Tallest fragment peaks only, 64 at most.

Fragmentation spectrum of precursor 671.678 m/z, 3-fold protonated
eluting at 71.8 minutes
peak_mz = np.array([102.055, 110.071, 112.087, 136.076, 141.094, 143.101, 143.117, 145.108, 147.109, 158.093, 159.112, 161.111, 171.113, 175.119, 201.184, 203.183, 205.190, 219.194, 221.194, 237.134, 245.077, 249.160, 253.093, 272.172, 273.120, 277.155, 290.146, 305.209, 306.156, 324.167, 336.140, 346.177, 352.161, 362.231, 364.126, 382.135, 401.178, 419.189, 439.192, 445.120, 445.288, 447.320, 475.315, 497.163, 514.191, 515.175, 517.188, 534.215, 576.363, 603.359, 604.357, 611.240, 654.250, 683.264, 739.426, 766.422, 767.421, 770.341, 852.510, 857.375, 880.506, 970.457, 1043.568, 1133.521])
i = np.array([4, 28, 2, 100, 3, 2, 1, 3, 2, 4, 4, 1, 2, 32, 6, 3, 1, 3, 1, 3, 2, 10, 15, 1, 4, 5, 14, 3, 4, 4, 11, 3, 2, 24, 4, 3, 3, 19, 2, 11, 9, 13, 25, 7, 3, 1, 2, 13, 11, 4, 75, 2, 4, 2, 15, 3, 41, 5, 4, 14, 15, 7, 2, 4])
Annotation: Imm-E = 102.055, Imm-H = 110.071, Imm-R-NH3 = 112.087, Imm-Y = 136.076, y1-NH3 = 158.093, y1 = 175.119, int VH = 237.134, int DE = 245.077, int YL-CO = 249.160, int HD = 253.093, y2-NH3 = 273.120, int YL = 277.155, y2 = 290.146, intact tag = 305.209, int SVH-H2O = 306.156, int SVH = 324.167, y5^2+ = 336.140, int VHD = 352.161, b1 = 362.231, int HDE-H2O = 364.126, int HDE = 382.135, y3-H2O = 401.178, y3 = 419.189, int SVHD = 439.192, a2 = 447.320, b2 = 475.315, int HDED = 497.163, y4-NH3 = 517.188, y4 = 534.215, a3 = 576.363, b3 = 604.357, y5-NH3 = 654.250, a4 = 739.426, b4 = 767.421, y6 = 770.341, a5 = 852.510, y7 = 857.375, b5 = 880.506, y8 = 970.457, b6 = 1043.568, y9 = 1133.521
Call: [iTRAQ8plex]-GLEYLYLSVHDEDR (confidence 99%)
Calculated monoisotopic mass: 2012.0158 Da | Share of listed intensity explained: 89% | Backbone bonds with an ion: 13 of 13 | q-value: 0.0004 | Neutral mass: 2012.012 Da | Order taken from the database: none

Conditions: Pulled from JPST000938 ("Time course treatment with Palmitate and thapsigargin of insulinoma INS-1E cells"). Source organism: Rattus rattus. Sample conditions: material: INS-1E insulinoma cells; strain: INS-1E. Proteins were proteolysed with trypsin. Spectra from LTQ Orbitrap Velos, fragmentation method HCD.